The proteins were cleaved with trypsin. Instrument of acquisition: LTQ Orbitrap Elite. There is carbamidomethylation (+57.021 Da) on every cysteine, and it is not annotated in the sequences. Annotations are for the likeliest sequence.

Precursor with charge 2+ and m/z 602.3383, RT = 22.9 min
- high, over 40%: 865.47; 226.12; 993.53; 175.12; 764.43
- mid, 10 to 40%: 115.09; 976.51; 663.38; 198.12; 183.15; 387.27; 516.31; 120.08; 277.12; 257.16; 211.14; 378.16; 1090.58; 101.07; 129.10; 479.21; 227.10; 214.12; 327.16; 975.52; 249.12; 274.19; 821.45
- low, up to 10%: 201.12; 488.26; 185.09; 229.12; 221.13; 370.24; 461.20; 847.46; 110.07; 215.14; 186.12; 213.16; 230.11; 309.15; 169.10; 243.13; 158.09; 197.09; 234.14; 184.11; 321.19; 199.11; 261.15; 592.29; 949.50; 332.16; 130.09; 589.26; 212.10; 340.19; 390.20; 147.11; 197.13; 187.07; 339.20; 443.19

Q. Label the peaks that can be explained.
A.
mz,ion
175.12,y1
274.19,y2
387.27,y3
516.31,y4
663.38,y5
764.43,y6
865.47,y7
993.53,y8
1090.58,y9
211.14,b2
339.20,b3
158.09,y1-17
257.16,y2-17
370.24,y3-17
847.46,y7-18
975.52,y8-18
976.51,y8-17
488.26,y8-18^2
321.19,b3-18
183.15,a2
198.12,int. PQ-28
212.10,int. QT-18
213.16,int. IV
215.14,int. EI-28
221.13,int. TF-28
226.12,int. PQ
230.11,int. QT
243.13,int. EI
249.12,int. TF
277.12,int. FE
309.15,int. PQT-18
327.16,int. PQT
378.16,int. TFE
390.20,int. FEI
479.21,int. TTFE
101.07,imm Q
120.08,imm F

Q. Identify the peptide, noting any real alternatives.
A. LPQTTFEIVR
Posterior probability: 99%

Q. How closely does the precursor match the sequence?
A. A theoretical m/z of 602.3402 puts the error at -3.2 ppm.